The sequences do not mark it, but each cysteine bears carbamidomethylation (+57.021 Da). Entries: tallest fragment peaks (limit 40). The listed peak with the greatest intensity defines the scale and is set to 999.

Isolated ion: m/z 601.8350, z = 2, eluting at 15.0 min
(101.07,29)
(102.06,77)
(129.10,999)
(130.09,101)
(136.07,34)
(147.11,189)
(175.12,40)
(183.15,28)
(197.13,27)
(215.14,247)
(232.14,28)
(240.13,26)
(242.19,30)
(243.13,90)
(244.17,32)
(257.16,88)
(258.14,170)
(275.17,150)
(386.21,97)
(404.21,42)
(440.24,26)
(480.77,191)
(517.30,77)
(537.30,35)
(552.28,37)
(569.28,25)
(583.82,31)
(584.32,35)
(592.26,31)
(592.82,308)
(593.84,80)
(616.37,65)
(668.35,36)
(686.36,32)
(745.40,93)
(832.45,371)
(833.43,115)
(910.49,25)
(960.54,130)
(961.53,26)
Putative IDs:
#1 ELKSEVLEQK [99%]
Chemical formula: C52H91N13O19 | Theoretical neutral mass: 1201.6554 Da | Mass error: +0.0 ppm | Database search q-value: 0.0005 | Organism: Bacillus subtilis | Neutral mass: 1201.655 Da
Assigned peaks: 101.07 immonium Q, 102.06 a1, 129.10 y1-H2O, 130.09 y1-NH3, 147.11 y1, 215.14 a2, 242.19 LK internal, 243.13 b2, 257.16 y2-H2O, 258.14 y2-NH3, 275.17 y2, 386.21 y3-H2O, 404.21 y3, 440.24 b4-H2O, 480.77 y8++, 517.30 y4, 569.28 b5-H2O, 592.82 prec-H2O++, 616.37 y5, 668.35 b6-H2O, 686.36 b6, 745.40 y6, 832.45 y7, 910.49 b8-H2O, 960.54 y8

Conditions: The sample under study is from Bacillus subtilis. Recorded for this sample: strain: NCIB3610. Protease for the digest: trypsin. The data come from Q Exactive.